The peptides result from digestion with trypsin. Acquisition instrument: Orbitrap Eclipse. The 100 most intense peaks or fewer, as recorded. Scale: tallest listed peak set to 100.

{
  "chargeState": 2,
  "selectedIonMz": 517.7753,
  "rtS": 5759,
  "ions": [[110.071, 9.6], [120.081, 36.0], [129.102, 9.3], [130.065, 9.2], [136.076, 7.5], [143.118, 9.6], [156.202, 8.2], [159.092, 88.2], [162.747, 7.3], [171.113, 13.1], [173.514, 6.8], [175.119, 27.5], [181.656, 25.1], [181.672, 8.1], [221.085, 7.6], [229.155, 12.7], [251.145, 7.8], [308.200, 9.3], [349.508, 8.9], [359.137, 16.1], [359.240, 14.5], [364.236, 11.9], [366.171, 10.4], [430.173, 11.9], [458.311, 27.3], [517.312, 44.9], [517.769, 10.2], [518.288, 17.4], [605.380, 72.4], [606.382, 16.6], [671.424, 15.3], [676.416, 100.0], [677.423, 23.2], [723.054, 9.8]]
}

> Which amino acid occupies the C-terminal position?
Arginine, i.e. R.

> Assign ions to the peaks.
175.119 is y1 +R, 359.240 is y3 +AI, 458.311 is y4 +V, 605.380 is y5 +F, 676.416 is y6 +A, 359.137 is b3 +DGW, 430.173 is b4 +A, 143.118 is internal VA-28, 171.113 is internal VA, 120.081 is imm(F), 159.092 is imm(W), 606.382 is y5 M+1, 677.423 is y6 M+1

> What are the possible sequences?
#1 DGWAFVAIR (0.99)

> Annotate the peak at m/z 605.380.
m/z 605.380 is identified as y5, representing the last 5 residues (FVAIR), charge 1+.

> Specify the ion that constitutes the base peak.
Ion y6 is the peak at m/z 676.416: the last 6 residues (AFVAIR), charge 1+.

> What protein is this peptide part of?
Conserved protein (Rv3732, O69699), residues 182 to 190.